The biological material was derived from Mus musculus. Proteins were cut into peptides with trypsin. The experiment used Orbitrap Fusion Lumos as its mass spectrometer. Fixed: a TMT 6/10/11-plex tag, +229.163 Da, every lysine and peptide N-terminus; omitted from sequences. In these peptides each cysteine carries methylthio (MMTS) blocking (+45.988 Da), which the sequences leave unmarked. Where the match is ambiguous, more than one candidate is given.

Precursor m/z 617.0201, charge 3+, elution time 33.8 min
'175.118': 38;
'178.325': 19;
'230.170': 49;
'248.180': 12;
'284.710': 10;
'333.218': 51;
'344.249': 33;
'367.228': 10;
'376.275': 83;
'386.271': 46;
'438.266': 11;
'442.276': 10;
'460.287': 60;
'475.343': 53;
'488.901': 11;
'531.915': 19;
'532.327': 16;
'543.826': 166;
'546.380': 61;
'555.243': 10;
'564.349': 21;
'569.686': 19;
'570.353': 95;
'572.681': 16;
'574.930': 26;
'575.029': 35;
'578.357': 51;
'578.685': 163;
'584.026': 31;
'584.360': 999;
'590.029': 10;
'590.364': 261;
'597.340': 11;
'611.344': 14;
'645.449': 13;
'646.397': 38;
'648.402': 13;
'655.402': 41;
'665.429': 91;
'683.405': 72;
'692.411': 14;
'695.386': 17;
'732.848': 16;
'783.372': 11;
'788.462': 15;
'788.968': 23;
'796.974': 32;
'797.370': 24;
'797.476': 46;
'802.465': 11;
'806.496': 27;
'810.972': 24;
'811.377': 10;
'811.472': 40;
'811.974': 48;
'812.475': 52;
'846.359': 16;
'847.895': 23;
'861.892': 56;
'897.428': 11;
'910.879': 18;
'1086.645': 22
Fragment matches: 175.12 y1 +R, 460.29 y4 +ITA, 1086.65 y8, 543.83 y8^2, 386.27 b1 +R, 695.39 b8^2, 442.28 y4-H2O, 683.41 y11-H3PO4^2, 665.43 b4-H3PO4, 333.22 b4-H3PO4^2, 646.40 b8-H3PO4^2, 584.36 precursor-H3PO4^3, 611.34 precursor-NH3^3, 230.17 intact tag
Top hit: RPLS[Phospho]PGKDITAR
Confidence in the match: highly likely, 90%
Mods: phosphorylation on S4
Elemental formula: C72[13C]8H140N21[15N]2O24P
Intensity explained: 50%
Cleavages seen: 4 of 11
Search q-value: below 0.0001
Organism: Mus musculus
Measured neutral mass: 1848.038 Da